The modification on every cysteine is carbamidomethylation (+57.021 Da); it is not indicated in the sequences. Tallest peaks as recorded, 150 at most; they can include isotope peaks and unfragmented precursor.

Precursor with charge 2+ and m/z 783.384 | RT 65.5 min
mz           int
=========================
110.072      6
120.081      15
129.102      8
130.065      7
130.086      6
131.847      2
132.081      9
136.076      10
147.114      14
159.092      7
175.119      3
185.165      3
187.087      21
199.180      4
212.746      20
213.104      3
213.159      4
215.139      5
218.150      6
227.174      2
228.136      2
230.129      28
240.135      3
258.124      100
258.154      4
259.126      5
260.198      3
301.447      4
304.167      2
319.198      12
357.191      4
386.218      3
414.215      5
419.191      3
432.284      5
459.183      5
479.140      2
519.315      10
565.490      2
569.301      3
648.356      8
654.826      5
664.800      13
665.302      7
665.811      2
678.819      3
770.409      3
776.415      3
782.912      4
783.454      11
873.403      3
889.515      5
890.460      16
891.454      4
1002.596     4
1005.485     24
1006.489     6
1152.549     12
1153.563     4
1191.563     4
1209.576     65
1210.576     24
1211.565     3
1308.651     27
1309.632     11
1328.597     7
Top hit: AWVGFDNQESITAK
Estimated probability: 0.99
Formula: C70H104N18O23; Monoisotopic mass: 1564.7522 Da; Cleavages seen: 12 of 13; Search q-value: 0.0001; Protein: chitinase (chia.1, Q7ZVF1); Location: 331-344; Precursor neutral mass: 1564.753 Da
Peak annotations: 147.11 y1 +K; 218.15 y2 +A; 319.20 y3 +T; 432.28 y4 +I; 519.32 y5 +S; 648.36 y6 +E; 776.42 y7 +Q; 890.46 y8 +N; 1005.49 y9 +D; 1152.55 y10 +F; 1209.58 y11 +G; 1308.65 y12 +V; 654.83 y12 2+; 258.12 b2 +AW; 357.19 b3 +V; 414.22 b4 +G; 129.10 y1-H2O; 130.09 y1-NH3; 1191.56 y11-H2O; 230.13 a2; 386.22 a4; 215.14 internal-IT; 304.17 internal-VGF; 419.19 internal-VGFD; 459.18 internal-NQES; 120.08 imm. F; 159.09 imm. W; 259.13 b2 M+1; 1006.49 y9 M+1; 1210.58 y11 M+1

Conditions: The sample was obtained from Danio rerio. Conditions of this sample: material: gastrointestinal tract. Protease for the digest: trypsin. Tandem mass spectra were obtained on Q Exactive HF by means of HCD fragmentation.